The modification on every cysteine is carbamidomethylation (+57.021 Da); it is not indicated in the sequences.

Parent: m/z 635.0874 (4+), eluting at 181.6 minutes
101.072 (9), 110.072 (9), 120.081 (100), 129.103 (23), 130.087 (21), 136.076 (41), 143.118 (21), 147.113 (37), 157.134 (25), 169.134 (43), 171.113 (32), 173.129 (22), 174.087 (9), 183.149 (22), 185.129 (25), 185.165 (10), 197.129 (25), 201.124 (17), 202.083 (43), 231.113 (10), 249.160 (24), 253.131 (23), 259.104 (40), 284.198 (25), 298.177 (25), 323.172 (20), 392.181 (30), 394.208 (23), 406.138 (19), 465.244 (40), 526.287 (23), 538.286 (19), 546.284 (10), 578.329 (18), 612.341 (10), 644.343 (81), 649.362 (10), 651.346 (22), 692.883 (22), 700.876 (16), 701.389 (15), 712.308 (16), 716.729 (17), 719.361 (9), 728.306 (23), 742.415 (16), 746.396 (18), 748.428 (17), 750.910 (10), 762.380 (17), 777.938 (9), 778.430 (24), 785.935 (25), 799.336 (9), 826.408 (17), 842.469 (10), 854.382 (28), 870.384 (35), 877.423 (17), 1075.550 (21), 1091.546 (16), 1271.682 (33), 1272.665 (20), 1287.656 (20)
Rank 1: NSGMPPGAAAIAVLPVTLDTPM(+15.99)NRK
Certainty: likely
Lower-ranked matches: NSGM(+15.99)PPGAAAIAVLPVTLDTPMNRK (long shot)
From protein: Dihydropteridine reductase (QDPR, P09417)
Location: 168-192
Annotated peaks under the best match: {"644.343": "y11²⁺", "202.083": "b2", "259.104": "b3", "465.244": "int PPGAAA", "147.113": "y1", "854.382": "b10", "284.198": "int IAV", "298.177": "int PVT", "785.935": "y14²⁺", "394.208": "int PPGAA", "129.103": "y1-H2O", "526.287": "int PVTLD", "130.087": "y1-NH3", "323.172": "int PPGA", "1287.656": "y11", "716.729": "y21³⁺", "877.423": "y7", "762.380": "y6", "1091.546": "y9", "712.308": "b8", "700.876": "y12²⁺", "612.341": "y11-CH4SO²⁺", "546.284": "y9²⁺", "842.469": "y15²⁺", "231.113": "a3", "174.087": "a2"}

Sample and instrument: Organism(s): Homo sapiens. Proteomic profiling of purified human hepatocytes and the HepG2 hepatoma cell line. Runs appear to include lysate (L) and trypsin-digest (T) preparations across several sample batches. Sample details: method: Q Exactive, LC-MS/MS. The peptides result from digestion with trypsin. Dissociation method: HCD.